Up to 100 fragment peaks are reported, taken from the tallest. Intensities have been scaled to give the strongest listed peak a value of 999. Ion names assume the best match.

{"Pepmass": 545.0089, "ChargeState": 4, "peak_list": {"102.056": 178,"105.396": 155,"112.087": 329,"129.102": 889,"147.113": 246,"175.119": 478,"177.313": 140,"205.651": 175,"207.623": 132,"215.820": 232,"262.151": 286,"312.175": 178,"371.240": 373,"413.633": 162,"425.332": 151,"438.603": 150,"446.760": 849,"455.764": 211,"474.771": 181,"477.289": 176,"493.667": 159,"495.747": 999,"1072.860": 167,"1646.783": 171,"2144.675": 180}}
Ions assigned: none
Match: unidentified
Observed mass: 2176.006 Da

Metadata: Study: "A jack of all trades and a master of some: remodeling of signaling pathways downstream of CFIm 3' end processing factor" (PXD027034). Derived from Homo sapiens. Sample details: material: cultured cells (cell line). Spectra were acquired on Q Exactive HF.